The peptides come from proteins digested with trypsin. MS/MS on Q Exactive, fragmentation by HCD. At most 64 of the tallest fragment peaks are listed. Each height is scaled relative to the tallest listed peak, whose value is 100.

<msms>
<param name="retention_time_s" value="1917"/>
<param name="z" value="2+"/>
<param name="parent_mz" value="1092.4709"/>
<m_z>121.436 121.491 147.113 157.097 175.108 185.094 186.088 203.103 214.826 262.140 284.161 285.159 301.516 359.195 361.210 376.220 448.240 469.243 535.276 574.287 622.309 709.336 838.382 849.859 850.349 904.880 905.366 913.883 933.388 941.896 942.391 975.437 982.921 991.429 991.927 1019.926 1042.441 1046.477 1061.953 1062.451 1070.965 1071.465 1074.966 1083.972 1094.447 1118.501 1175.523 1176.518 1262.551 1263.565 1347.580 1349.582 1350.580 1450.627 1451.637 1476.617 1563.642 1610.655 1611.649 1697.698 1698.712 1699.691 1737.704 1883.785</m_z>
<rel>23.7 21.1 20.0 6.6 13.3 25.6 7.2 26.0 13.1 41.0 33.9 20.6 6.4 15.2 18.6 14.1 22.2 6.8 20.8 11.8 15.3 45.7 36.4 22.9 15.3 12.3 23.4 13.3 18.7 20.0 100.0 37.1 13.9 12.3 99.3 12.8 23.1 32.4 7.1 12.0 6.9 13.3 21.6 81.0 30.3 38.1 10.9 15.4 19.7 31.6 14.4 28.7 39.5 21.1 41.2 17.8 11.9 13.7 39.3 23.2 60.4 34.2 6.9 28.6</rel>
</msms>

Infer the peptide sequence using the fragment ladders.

The precursor, m/z 1092.4709 with charge state 2+, has neutral mass 2182.927 Da.

With water plus a proton (19.018) as the starting point, the y ladder from the C-terminus reads:
y1 147.113: +128.095 = K
y2 262.140: +115.027 = D
y3 361.210: +99.070 = V
y4 448.240: +87.030 = S
y5 535.276: +87.036 = S
y6 622.309: +87.033 = S
y7 709.336: +87.027 = S
y8 838.382: +129.046 = E
y9 975.437: +137.055 = H
y10 1046.477: +71.040 = A
y11 1175.523: +129.046 = E
y12 1262.551: +87.028 = S
y13 1349.582: +87.031 = S
y14 1450.627: +101.045 = T
y15 1610.655: +160.028 = C(+57.02)
y16 1697.698: +87.043 = S
Mass difference, last y ion to MH+: 486.24 = an unresolved gap

b ladder as read from the N-terminus, with a proton (1.007) as the base:
b2 203.103: +202.096 = a gap (could be A + M, or T + T, in either order)
b(n) 359.195: +156.092 = a gap (could be R, or G + V, in either order)
b(n) 574.287: +215.092 = a gap (could be N + T, or Q + S, in either order)

b 359.195 plus y 1697.698 differs from the neutral mass plus two protons by 128.05 = Q

So far the sequence reads [202.096][156.092]QSC(cam)TSSEAHESSSSVDK, with masses in place of the unread parts.

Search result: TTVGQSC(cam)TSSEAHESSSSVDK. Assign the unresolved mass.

- TT: calculated 202.095, observed 202.096
- VG: calculated 156.090, observed 156.092
Its calculated mass is 2182.928 Da, and the precursor gives 2182.927.

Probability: 99%
Assigned peaks: 147.113 = y1 | 262.140 = y2 | 361.210 = y3 | 448.240 = y4 | 535.276 = y5 | 622.309 = y6 | 709.336 = y7 | 838.382 = y8 | 975.437 = y9 | 1046.477 = y10 | 1175.523 = y11 | 1262.551 = y12 | 1349.582 = y13 | 1450.627 = y14 | 1610.655 = y15 | 1697.698 = y16 | 941.896 = y18++ | 991.429 = y19++ | 203.103 = b2 | 359.195 = b4 | 574.287 = b6 | 904.880 = y17-NH3++ | 933.388 = y18-NH3++ | 982.921 = y19-NH3++ | 185.094 = b2-H2O | 284.161 = b3-H2O | 469.243 = b5-H2O | 905.366 = b9-NH3 | 175.108 = a2 | 1083.972 = precursor-NH3++ | 157.097 = internal VG | 186.088 = internal GQ | 285.159 = internal VGQ | 1176.518 = y11 isotope | 1350.580 = y13 isotope